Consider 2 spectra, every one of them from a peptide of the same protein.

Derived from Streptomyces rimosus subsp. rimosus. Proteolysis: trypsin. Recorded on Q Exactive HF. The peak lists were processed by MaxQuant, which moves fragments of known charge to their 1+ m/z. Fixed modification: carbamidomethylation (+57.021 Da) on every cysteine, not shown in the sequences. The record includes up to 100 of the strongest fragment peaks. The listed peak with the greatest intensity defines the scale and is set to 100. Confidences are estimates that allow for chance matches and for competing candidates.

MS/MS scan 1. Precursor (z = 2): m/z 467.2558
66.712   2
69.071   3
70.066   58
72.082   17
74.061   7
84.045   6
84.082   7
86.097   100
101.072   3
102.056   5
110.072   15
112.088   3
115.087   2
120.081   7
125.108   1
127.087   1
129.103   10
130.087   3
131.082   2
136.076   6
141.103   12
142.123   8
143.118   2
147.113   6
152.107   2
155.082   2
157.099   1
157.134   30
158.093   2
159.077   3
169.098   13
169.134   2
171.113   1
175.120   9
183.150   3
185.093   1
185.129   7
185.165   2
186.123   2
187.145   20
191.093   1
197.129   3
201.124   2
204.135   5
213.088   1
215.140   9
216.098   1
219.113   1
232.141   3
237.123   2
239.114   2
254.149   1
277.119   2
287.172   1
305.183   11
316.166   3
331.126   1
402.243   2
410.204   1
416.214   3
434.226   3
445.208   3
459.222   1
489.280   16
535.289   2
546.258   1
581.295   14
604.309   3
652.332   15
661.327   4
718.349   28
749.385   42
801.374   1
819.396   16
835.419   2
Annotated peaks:
m/z 147.11: y1
m/z 204.14: y2
m/z 305.18: y3
m/z 434.23: y4
m/z 581.30: y5
m/z 652.33: y6
m/z 749.39: y7
m/z 185.13: b2
m/z 129.10: y1-H2O
m/z 130.09: y1-NH3
m/z 186.12: y2-H2O
m/z 287.17: y3-H2O
m/z 416.21: y4-H2O
m/z 157.13: a2
m/z 131.08: int(TG-CO)
m/z 141.10: int(PA-CO)
m/z 159.08: int(TG)
m/z 169.10: int(PA)
m/z 219.11: int(AF)
m/z 277.12: int(FE)
m/z 316.17: int(PAF)
m/z 445.21: int(PAFE)
m/z 546.26: int(PAFET)
m/z 70.07: immonium P
m/z 74.06: immonium T
m/z 84.05: immonium E-H2O
m/z 84.08: immonium K-NH3
m/z 86.10: immonium L/I
m/z 102.06: immonium E
m/z 120.08: immonium F
Top candidate: ALPAFETGK
Reliability: high
Competing matches: none

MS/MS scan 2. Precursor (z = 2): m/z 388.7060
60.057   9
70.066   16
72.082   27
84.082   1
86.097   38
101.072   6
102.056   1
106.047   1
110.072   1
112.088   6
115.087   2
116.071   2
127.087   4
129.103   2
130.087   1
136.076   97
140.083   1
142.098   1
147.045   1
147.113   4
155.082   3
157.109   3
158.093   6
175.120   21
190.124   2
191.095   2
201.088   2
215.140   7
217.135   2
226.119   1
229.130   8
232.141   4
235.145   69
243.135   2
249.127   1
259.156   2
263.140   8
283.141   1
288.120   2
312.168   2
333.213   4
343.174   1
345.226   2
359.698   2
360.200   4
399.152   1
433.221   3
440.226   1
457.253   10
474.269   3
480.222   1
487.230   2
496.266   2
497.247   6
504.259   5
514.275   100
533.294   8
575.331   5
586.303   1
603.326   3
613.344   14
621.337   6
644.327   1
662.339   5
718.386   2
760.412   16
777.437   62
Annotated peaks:
m/z 175.12: y1
m/z 232.14: y2
m/z 360.20: y3
m/z 457.25: y4
m/z 229.13: y4++
m/z 514.28: y5
m/z 613.34: y6
m/z 263.14: b2
m/z 157.11: y1-H2O
m/z 158.09: y1-NH3
m/z 343.17: y3-NH3
m/z 440.23: y4-NH3
m/z 497.25: y5-NH3
m/z 249.13: y5-NH3++
m/z 235.15: a2
m/z 127.09: int(GP-CO)
m/z 155.08: int(GP)
m/z 226.12: int(PQ)
m/z 283.14: int(GPQ)
m/z 70.07: immonium P
m/z 72.08: immonium V
m/z 101.07: immonium Q
m/z 112.09: immonium R-NH3
m/z 136.08: immonium Y
Top candidate: YVGPQGR
Reliability: high
Competing matches: none

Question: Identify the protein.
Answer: Transketolase (tkt, A0ABY3Z9W4).

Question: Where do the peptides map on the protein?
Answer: ALPAFETGK (361-369), YVGPQGR (646-652).

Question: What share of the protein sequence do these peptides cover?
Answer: Of the 692 residues in the protein, the peptides cover 16, or 2%.